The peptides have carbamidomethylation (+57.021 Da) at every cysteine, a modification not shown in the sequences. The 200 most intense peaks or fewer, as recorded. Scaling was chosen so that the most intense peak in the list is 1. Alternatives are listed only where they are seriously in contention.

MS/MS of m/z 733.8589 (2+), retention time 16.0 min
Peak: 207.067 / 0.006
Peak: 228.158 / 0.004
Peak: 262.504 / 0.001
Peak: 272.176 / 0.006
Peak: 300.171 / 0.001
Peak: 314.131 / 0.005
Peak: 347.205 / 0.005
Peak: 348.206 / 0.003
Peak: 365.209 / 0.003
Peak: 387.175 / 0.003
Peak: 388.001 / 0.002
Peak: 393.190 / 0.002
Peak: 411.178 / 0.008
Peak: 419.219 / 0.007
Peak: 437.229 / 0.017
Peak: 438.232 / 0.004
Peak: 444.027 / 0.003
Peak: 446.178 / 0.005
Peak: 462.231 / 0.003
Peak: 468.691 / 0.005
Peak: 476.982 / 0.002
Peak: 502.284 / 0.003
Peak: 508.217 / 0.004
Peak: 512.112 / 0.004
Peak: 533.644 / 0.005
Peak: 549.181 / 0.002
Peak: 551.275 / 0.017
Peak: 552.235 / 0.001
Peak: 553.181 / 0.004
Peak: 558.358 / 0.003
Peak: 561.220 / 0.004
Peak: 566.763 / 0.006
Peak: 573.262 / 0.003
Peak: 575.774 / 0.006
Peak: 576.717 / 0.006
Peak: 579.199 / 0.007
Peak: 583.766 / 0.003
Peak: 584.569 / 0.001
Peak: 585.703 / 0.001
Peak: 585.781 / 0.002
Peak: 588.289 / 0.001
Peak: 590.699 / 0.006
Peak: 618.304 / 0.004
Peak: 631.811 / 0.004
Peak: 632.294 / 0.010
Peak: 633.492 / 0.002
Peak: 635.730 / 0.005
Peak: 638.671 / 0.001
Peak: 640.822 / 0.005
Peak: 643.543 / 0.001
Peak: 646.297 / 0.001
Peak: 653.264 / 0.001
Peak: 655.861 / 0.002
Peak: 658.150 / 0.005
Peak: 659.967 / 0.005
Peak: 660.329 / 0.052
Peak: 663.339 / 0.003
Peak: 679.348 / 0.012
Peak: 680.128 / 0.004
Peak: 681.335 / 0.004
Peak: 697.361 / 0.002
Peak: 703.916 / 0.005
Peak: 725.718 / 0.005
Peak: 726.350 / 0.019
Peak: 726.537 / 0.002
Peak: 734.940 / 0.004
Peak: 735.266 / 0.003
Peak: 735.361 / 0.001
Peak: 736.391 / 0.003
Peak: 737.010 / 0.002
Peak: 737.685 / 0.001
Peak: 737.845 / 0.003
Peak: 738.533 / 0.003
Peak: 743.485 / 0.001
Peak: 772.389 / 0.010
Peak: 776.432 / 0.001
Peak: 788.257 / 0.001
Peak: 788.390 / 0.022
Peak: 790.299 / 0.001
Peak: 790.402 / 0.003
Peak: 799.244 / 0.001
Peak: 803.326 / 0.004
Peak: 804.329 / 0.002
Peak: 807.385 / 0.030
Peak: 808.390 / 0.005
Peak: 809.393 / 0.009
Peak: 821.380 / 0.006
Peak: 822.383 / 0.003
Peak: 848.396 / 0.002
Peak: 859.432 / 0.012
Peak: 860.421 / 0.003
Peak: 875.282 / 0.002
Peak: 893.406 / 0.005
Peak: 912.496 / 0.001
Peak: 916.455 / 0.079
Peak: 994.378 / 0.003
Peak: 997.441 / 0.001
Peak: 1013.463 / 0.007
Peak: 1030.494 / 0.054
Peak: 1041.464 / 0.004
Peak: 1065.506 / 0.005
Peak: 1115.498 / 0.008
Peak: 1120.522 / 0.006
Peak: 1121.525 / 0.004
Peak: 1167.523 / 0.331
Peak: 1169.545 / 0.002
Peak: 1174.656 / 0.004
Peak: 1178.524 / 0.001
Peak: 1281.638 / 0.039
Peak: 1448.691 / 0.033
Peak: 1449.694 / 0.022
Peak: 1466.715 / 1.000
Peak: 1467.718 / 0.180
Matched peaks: 347.21: y3 +TAR, 462.23: y4 +D, 660.33: y6 +PT, 788.39: y7 +Q, 859.43: y8 +A, 916.46: y9 +G, 1030.49: y10 +N, 640.82: y12++ +LH, 300.17: b2 +WL, 437.23: b3 +H, 551.28: b4 +N, 807.39: b7 +GAQ, 1120.52: b10 +PTD, 1013.46: y10-NH3, 575.77: y11-NH3++, 631.81: y12-H2O++, 419.22: b3-H2O, 272.18: a2, 1466.72: precursor, 438.23: b3 isotope, 808.39: b7 isotope, 1121.53: b10 isotope, 1467.72: precursor isotope
Assignment: WLHNGAQPTDTAR (high, 90%)
Monoisotopic mass: 1465.7062 Da
Mass error: -2.0 ppm
Matched intensity: 68%
Bond coverage: 9 of 12
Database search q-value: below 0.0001
Source protein: Small ribosomal subunit protein bS16 (rpsP, A5FKD9)
Species: Flavobacterium johnsoniae
Measured neutral mass: 1465.703 Da
Order taken from the database: P8-T9, T11-R13

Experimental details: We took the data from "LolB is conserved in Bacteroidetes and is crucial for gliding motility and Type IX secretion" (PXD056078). organism=Flavobacterium johnsoniae. Cleavage enzyme: trypsin. The mass spectrometer was timsTOF Pro.